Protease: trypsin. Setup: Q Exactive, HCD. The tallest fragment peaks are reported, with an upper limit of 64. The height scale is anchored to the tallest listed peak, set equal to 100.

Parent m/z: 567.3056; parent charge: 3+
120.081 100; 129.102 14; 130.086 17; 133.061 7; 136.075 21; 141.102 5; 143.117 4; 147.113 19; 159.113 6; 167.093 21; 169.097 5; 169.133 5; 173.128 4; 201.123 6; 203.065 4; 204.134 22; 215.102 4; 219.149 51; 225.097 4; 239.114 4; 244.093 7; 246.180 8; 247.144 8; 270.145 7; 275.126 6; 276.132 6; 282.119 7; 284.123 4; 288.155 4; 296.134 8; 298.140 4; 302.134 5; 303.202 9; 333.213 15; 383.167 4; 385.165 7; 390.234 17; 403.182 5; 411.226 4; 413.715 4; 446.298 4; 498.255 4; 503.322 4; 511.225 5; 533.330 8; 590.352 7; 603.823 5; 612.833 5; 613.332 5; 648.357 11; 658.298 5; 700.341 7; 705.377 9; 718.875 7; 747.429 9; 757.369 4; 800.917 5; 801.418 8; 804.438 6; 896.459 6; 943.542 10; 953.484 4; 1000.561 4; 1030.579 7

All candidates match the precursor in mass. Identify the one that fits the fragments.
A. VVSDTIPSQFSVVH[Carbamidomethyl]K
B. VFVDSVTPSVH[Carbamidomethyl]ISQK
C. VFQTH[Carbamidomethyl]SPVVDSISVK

VFQTH[Carbamidomethyl]SPVVDSISVK, listed as C. Matched fragment ions of the b and y series: 2 for A, 3 for B and 14 for C.

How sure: 85%
Ion assignments:
immonium F	120.081
y1-H2O	129.102
y1-NH3	130.086
y1	147.113
int. SI-CO	173.128
int. SI	201.123
int. DS	203.065
int. VD	215.102
a2	219.149
y2	246.180
b2	247.144
int. SIS-H2O	270.145
int. FQ	276.132
int. H[Carbamidomethyl]S	282.119
int. VDS-H2O	284.123
int. SIS	288.155
int. TH[Carbamidomethyl]	296.134
int. VDS	302.134
y3	333.213
int. TH[Carbamidomethyl]S	383.167
int. DSIS	403.182
int. PVVD	411.226
y4	446.298
int. PVVDS	498.255
int. QTH[Carbamidomethyl]S	511.225
y5	533.330
y11-H2O++	603.823
y11++	612.833
y11++ isotope	613.332
y6	648.357
y7	747.429
b6	757.369
y14++	800.917
y14++ isotope	801.418
y9	943.542
b8	953.484
y10	1030.579